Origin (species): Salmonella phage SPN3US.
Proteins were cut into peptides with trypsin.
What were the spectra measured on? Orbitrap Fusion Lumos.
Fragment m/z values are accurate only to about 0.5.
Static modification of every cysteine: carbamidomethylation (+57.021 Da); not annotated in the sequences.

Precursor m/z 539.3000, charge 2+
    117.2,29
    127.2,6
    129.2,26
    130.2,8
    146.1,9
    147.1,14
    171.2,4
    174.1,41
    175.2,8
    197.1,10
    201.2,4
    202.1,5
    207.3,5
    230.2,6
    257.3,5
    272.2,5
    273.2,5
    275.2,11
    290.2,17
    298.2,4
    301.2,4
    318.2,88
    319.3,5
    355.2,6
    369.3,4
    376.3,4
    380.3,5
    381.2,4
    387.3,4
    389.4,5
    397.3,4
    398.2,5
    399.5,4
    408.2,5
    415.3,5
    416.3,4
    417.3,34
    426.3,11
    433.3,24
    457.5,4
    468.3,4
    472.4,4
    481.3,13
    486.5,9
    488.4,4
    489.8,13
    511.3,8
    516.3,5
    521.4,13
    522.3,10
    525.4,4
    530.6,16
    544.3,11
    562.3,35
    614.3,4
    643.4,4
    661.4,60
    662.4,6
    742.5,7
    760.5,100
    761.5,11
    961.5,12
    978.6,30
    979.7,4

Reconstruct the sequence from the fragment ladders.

Precursor at m/z 539.3000 and 2+, hence neutral mass 1076.585 Da.

y series, C-terminal end first, starting from the mass of water plus a proton (19.018):
y1 147.1: +128.1 = K/Q
y2 275.2: +128.1 = K/Q
y3 376.3: +101.1 = T
y4 433.3: +57.0 = G
y5 562.3: +129.0 = E
y6 661.4: +99.1 = V
y7 760.5: +99.1 = V
y? 978.6: +218.1 = a gap consistent with A + F, or A + M(+15.99), or M + S
From the last y ion up to MH+: 99.0 = V

From a start of one proton (1.007), the b ions read from the N-terminal end:
b2 318.2: +317.2 = a gap consistent with M + W
b3 417.3: +99.1 = V
b4 516.3: +99.0 = V

So far the sequence reads V[218.1]VVEGT(K/Q)(K/Q), with masses in place of the unread parts.

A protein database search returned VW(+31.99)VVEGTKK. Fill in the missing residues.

The gap of 218.1 is W(+31.99), calculated 218.069.
Calculated mass 1076.587 Da; observed 1076.585 Da.

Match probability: 90%
Labelled peaks: [(129.2, "y1-H2O"), (147.1, "y1"), (257.3, "y2-H2O"), (275.2, "y2"), (290.2, "a2"), (318.2, "b2"), (376.3, "y3"), (389.4, "a3"), (415.3, "y4-H2O"), (417.3, "b3"), (433.3, "y4"), (488.4, "a4"), (489.8, "y8(2+)"), (516.3, "b4"), (530.6, "prec-H2O(2+)"), (544.3, "y5-H2O"), (562.3, "y5"), (643.4, "y6-H2O"), (661.4, "y6"), (662.4, "y6+i"), (742.5, "y7-H2O"), (760.5, "y7"), (761.5, "y7+i"), (961.5, "y8-NH3"), (978.6, "y8"), (979.7, "y8+i")]